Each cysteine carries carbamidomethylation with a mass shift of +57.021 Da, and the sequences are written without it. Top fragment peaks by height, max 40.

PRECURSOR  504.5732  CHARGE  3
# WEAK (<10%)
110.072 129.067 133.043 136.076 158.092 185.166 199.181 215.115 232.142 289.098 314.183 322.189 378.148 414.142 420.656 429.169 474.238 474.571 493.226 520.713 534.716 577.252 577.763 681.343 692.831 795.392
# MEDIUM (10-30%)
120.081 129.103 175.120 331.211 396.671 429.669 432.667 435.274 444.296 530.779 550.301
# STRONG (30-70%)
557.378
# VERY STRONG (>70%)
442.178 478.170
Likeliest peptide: GACYPPVGDLLVGR with a calcium ion in place of two protons (+37.947 Da); the site is not settled, probability 90%
Organism: Homo sapiens | Measured neutral mass: 1510.698 Da
Marked peaks: 129.067 b2 | 133.043 imm. C(cam) | 136.076 imm. Y | 158.092 y1-NH3 | 175.120 y1 | 215.115 y2-NH3 | 232.142 y2 | 289.098 b3 | 314.183 y3-NH3 | 331.211 y3 | 444.296 y4 | 530.779 y10 2+ | 557.378 y5

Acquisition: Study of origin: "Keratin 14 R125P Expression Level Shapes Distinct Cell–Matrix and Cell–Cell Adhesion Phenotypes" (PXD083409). Sample from Homo sapiens. Sample details: material: integrin adhesion complexes from keratinocytes; time: 72 h culture; extract: DTBP-crosslinked integrin adhesion complex isolation, in-gel trypsin digestion. The digestion used trypsin. Data were collected on Q Exactive HF.